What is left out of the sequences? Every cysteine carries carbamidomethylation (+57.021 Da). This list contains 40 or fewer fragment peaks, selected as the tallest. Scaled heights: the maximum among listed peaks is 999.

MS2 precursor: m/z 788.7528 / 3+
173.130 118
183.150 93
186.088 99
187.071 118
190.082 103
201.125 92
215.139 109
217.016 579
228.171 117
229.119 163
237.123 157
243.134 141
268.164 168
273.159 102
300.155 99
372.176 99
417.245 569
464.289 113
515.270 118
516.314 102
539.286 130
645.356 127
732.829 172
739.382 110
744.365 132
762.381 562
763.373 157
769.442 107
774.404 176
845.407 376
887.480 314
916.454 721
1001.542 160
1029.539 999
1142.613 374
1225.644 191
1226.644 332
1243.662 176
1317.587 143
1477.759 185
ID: VRFEETPGLLTYALEEVKVNG [99%]
Monoisotopic mass: 2363.2373 Da
Error: -0.3 ppm
Explained intensity: 71%
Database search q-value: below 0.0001
Species: Streptococcus mutans
Order taken from the database: V1-T6, P7-G8, Y12-A13, K18-V19, N20-G21
Identified fragments: 1029.539 (b9+), 916.454 (b8+), 417.245 (y4+), 762.381 (b6+), 1142.613 (b10+), 1226.644 (b11-NH3+), 887.480 (y8+), 1225.644 (b11-H2O+), 1477.759 (b13+), 774.404 (y7+), 1243.662 (b11+), 268.164 (PGL internal), 229.119 (EV internal), 1001.542 (a9+), 243.134 (LE internal), 744.365 (b6-H2O+), 645.356 (y6+), 515.270 (b9++), 228.171 (VK internal), 739.382 (b13++), 215.139 (LT internal), 190.082 (y2+), 516.314 (y5+), 372.176 (LEE internal), 201.125 (EV-CO internal)

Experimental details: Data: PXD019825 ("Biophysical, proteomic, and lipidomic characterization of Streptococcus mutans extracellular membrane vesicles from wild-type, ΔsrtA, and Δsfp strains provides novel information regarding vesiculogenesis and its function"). In terms of species, the sample is from Streptococcus mutans serotype C. Digest: trypsin. Instrument for these spectra: Q Exactive HF.